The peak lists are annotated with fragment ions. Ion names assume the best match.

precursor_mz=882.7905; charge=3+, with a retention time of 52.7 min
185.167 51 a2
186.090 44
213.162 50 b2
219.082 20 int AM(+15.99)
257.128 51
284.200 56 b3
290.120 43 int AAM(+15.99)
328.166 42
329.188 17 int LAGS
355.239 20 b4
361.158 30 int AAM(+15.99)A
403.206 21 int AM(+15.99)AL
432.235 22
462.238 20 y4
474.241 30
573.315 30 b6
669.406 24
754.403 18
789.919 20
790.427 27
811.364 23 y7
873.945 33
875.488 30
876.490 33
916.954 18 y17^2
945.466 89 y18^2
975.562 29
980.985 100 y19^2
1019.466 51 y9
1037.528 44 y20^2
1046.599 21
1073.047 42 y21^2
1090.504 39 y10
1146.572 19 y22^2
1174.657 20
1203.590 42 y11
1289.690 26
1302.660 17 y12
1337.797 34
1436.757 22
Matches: {"IVAAM(+15.99)ALAGSENSLVLAHAAYDETGR": "near certain"}
Modified residues: oxidation on M5 | Theoretical neutral mass: 2645.3119 Da | Protein match: Aldehyde-alcohol dehydrogenase (adhE, A0AB35G039) | Protein positions: 55-80 | Protein's organism: Leuconostoc gelidum | Measured neutral mass: 2645.350 Da

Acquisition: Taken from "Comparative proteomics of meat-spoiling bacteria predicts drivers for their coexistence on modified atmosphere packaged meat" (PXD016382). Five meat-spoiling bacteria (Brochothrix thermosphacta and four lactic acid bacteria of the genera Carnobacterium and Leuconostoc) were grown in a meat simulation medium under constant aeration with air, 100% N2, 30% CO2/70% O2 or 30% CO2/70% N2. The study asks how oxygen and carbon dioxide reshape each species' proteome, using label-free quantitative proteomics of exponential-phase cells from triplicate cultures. Sample details: material: bacterial cells; medium: meat simulation medium; time: exponential growth phase. Digestion of the proteins employed trypsin. Fragmentation: HCD; instrument: Q Exactive HF-X.